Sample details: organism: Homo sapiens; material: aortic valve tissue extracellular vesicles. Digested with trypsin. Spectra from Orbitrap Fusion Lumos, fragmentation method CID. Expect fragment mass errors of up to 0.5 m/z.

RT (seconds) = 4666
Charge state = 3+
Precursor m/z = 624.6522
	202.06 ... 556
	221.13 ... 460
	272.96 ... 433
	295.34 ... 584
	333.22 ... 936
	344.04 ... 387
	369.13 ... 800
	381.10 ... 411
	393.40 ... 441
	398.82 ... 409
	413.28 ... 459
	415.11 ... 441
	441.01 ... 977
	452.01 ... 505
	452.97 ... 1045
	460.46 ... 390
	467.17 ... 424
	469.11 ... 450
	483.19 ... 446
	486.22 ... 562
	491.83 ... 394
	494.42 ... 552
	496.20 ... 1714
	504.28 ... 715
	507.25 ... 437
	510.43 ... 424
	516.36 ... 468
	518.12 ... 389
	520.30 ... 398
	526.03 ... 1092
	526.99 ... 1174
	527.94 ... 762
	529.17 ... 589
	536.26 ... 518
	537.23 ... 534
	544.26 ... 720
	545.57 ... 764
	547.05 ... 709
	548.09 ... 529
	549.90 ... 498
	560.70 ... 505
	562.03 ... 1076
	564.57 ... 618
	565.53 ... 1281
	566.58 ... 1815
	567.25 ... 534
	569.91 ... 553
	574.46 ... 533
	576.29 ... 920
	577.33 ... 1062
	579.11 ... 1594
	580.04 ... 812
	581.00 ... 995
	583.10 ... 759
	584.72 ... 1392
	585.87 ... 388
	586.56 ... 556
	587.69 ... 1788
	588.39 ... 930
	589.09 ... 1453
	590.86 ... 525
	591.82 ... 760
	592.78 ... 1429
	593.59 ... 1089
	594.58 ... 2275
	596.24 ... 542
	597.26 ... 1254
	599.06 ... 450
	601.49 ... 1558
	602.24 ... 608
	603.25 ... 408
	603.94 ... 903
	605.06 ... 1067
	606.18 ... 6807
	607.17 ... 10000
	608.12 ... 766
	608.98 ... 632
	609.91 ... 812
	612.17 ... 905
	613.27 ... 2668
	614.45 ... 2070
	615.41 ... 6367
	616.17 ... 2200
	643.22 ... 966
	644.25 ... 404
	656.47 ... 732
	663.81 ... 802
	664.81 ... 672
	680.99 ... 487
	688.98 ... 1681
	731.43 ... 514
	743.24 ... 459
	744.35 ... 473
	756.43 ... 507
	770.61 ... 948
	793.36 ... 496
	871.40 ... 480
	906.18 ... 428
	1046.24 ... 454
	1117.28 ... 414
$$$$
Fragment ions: y3+ 333.22; b3+ 344.04; y4+ 496.20; b5+ 544.26; y10++ 579.11; b6-H2O+ 597.26; b12-H2O++ 606.18; b6+ or b12++ 615.41; y5+ 643.22; y5+ isotope 644.25; b13++ 688.98; b14++ 770.61; y7+ 871.40
Matches:
- TLETVATEGVEVFYTGR | more likely than not
Neutral mass: 1870.935 Da